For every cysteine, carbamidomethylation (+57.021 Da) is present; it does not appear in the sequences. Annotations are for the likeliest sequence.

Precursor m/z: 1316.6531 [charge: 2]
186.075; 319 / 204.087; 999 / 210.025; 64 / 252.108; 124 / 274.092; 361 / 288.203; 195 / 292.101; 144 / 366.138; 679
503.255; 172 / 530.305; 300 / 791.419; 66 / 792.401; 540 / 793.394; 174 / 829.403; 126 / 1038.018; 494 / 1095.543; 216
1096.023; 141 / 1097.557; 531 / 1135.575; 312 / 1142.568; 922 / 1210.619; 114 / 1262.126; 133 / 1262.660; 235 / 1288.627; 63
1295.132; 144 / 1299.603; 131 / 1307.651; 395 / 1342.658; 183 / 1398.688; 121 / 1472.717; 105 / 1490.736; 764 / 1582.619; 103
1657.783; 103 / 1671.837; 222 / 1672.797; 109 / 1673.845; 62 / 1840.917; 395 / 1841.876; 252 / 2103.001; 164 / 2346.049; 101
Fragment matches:
| m/z | ion |
|---|---|
| 288.203 | y2 +IR |
| 530.305 | y4 +QN |
| 792.401 | y6 +FN(+0.98) |
| 1490.736 | y12 |
| 1038.018 | y17++ |
| 1095.543 | y18++ +D |
| 1142.568 | b10 |
| 1840.917 | b16 |
| 2103.001 | b18 +FN(+0.98) |
| 1472.717 | y12-H2O |
| 1307.651 | precursor-H2O++ |
Best hit: TILDDLRAEDHFSVIDFN(+0.98)QNIR (prob. 85%)
PTMs: deamidation on N18
Calculated mass: 2631.2929 Da
Error: -0.5 ppm
Matched intensity: 42%
Protein match: Inter-alpha-trypsin inhibitor heavy chain H2 (ITIH2, P19823)
Taxon: Homo sapiens
Measured neutral mass: 2631.292 Da
Order taken from the database: T1-D4, L6-D10, H11-D16, F17-N18, Q19-N20, I21-R22

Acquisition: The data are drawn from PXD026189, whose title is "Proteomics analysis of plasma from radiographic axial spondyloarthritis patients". Sample from Homo sapiens. Experimental condition: material: depleted plasma; time: baseline; treatment: none (pre-treatment); clinical group: axial spondyloarthritis, non-responder. Enzymatic digestion was performed using trypsin. What were the spectra measured on? Q Exactive HF.